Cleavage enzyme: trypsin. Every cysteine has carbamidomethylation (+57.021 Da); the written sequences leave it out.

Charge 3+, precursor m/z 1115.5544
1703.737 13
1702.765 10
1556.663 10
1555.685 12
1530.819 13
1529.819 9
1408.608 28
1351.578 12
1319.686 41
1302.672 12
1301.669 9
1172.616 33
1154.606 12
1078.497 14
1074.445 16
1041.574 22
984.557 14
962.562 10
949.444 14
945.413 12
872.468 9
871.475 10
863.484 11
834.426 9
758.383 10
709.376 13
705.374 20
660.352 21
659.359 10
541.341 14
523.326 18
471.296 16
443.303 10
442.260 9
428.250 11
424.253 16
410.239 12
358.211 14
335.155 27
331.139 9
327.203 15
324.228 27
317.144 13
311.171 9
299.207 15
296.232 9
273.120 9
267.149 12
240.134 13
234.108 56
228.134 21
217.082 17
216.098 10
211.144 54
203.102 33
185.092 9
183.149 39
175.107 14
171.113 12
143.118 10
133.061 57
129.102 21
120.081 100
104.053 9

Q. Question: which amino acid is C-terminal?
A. Asparagine, written N.

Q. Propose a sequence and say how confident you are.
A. AVGVTIGCILGMFPLIFFGGSEEDEKLETTN
Est. probability: 99%

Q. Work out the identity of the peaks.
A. 104.053 -> imm(M), 120.081 -> imm(F), 133.061 -> y1, 143.118 -> a2, 171.113 -> b2, 175.107 -> int(TT-CO), 183.149 -> int(PL-CO), 185.092 -> int(TT-H2O), 203.102 -> int(TT), 211.144 -> int(PL), 216.098 -> y2-H2O, 217.082 -> y2-NH3, 228.134 -> b3, 234.108 -> y2, 299.207 -> a4, 317.144 -> y3-H2O, 324.228 -> int(PLI), 327.203 -> b4, 335.155 -> y3, 358.211 -> int(FPL), 410.239 -> b5-H2O, 428.250 -> b5, 471.296 -> int(FPLI), 523.326 -> b6-H2O, 541.341 -> b6, 705.374 -> y6, 758.383 -> b8, 834.426 -> y7, 871.475 -> b9, 949.444 -> y8, 984.557 -> b10, 1041.574 -> b11, 1078.497 -> y9, 1154.606 -> b12-H2O, 1172.616 -> b12, 1301.669 -> b13-H2O, 1302.672 -> b13-H2O M+1, 1319.686 -> b13, 1351.578 -> y12, 1408.608 -> y13, 1529.819 -> b15, 1530.819 -> b15 M+1, 1555.685 -> y14

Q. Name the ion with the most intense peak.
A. The annotation at m/z 120.081 is imm(F), which stands for the immonium ion of phenylalanine.

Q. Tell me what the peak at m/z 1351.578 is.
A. Identity of m/z 1351.578: y12 - the last 12 residues (GSEEDEKLETTN), charge 1+.